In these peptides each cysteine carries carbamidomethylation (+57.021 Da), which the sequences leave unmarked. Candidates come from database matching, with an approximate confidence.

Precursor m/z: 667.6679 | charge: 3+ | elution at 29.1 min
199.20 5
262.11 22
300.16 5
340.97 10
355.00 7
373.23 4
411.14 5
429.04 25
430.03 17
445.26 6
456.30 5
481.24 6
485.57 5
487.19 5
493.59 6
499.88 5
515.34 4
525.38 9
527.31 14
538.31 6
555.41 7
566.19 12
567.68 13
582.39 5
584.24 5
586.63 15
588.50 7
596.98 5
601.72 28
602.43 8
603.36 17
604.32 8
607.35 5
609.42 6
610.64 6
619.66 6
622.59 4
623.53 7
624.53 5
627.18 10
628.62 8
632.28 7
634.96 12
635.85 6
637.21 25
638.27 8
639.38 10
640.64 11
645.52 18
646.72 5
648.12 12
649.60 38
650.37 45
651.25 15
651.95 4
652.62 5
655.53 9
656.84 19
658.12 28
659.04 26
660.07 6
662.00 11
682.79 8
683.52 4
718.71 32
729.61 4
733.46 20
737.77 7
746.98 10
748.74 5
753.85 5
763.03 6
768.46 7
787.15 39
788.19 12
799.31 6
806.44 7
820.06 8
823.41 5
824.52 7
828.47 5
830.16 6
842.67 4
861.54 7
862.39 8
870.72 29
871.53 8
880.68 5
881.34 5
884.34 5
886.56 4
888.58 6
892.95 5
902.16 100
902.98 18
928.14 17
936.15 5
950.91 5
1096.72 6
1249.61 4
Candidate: VVTEHAWFAARPSGTEDK
Confidence: 99%
Modifications: none; Theoretical neutral mass: 1999.9752 Da; Mass error: +3.3 ppm; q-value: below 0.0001
Fragment assignments: y2 = 262.11, y7 = 733.46, y12++ = 682.79, y13++ = 718.71, y14++ = 787.15, y16++ = 902.16, y16+++ = 601.72, b2 = 199.20, b3 = 300.16, b4 = 429.04, b5 = 566.19, b6 = 637.21, b7 = 823.41, b16++ = 870.72, b17++ = 928.14, b4-H2O = 411.14, b11++ or y17+++ = 634.96, precursor-H2O+++ = 662.00, b6 iso1 = 638.27

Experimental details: This sample is of Cutibacterium granulosum DSM 20700 origin. Enzyme used for proteolysis: trypsin. MS2 spectra: CID, acquired on Orbitrap Fusion Lumos. MS2 resolution: low (0.5 m/z tolerance).